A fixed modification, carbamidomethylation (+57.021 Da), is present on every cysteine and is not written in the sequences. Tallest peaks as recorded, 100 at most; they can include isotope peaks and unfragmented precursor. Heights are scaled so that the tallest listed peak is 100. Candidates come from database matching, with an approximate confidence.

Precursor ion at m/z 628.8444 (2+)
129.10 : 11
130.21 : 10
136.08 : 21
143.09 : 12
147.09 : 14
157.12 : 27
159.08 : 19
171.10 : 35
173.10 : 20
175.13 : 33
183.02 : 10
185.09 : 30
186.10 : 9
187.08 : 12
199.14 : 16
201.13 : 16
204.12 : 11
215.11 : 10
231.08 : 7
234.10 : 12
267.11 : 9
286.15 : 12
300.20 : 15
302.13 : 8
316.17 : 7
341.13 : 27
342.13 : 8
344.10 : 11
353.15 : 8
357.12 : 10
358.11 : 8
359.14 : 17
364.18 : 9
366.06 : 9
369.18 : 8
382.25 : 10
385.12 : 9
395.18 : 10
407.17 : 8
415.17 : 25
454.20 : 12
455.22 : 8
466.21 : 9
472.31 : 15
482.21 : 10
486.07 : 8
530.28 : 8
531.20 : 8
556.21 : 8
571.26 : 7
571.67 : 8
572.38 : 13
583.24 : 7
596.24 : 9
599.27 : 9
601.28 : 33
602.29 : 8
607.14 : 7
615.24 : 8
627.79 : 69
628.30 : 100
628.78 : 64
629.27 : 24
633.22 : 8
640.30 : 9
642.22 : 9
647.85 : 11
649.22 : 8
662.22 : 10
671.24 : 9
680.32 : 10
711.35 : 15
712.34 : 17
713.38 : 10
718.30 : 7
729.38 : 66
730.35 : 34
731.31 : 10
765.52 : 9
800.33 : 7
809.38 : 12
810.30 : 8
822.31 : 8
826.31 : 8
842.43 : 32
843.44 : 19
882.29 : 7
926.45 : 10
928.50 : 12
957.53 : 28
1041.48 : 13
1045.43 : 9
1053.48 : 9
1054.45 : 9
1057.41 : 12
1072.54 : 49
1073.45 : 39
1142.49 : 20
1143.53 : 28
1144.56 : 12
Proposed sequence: LADDIQELALR (99%)
Mods: none | Molecular formula: C54H93N15O19 | Monoisotopic mass: 1255.6772 Da | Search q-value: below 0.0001 | Source protein: UDP-glucuronate decarboxylase (Tery_2478, Q111Y7) | Organism: Trichodesmium erythraeum
Fragment annotation: 175.13 (y1+), 359.14 (y3+), 472.31 (y4+), 601.28 (y5+), 729.38 (y6+), 842.43 (y7+), 957.53 (y8+), 1072.54 (y9+), 1143.53 (y10+), 572.38 (y10++), 185.09 (b2+), 300.20 (b3+), 415.17 (b4+), 341.13 (y3-H2O+), 711.35 (y6-H2O+), 712.34 (y6-NH3+), 157.12 (a2+), 602.29 (y5+ isotope), 713.38 (y6-NH3+ isotope), 730.35 (y6+ isotope), 843.44 (y7+ isotope), 1073.45 (y9+ isotope), 1144.56 (y10+ isotope)

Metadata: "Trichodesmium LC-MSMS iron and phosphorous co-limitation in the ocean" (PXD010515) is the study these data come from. Sample origin: Trichodesmium erythraeum IMS101. The sample: strain: IMS101. The digestion used trypsin. The data come from Orbitrap Fusion. Fragments were measured at unit resolution, so match them within 0.5 m/z.